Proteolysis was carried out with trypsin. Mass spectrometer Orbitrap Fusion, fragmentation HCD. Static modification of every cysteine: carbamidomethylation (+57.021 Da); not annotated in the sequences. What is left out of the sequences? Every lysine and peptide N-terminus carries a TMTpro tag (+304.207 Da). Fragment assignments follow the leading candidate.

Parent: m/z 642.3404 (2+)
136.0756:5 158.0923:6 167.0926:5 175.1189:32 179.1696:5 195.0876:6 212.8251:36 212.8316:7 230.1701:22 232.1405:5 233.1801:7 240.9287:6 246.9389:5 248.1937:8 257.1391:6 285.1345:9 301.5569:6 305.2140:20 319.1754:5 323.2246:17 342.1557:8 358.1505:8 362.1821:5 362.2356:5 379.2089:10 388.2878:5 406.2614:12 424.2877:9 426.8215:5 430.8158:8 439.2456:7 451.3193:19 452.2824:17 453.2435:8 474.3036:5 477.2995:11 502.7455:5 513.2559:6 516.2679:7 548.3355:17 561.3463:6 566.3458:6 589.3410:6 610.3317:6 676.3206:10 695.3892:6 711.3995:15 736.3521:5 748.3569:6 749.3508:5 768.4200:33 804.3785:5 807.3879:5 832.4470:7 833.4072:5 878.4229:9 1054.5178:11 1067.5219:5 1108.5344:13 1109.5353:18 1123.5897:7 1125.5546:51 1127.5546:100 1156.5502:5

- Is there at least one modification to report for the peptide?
  No.

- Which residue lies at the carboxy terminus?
  R, that is, arginine.

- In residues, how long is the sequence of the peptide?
  Length: 9 residues.

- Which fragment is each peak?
  136.0756 is immonium Y; 158.0923 is y1-NH3; 175.1189 is y1; 232.1405 is y2; 305.2140 is whole tag; 342.1557 is internal GHF; 358.1505 is internal YGH; 362.1821 is y3-NH3; 379.2089 is y3; 406.2614 is b1; 453.2435 is b6 2+; 477.2995 is b2; 516.2679 is y4; 548.3355 is b3; 711.3995 is b4; 736.3521 is y6; 768.4200 is b5; 807.3879 is y7; 878.4229 is y8

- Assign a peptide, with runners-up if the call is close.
  TAAYGHFGR, probability 90%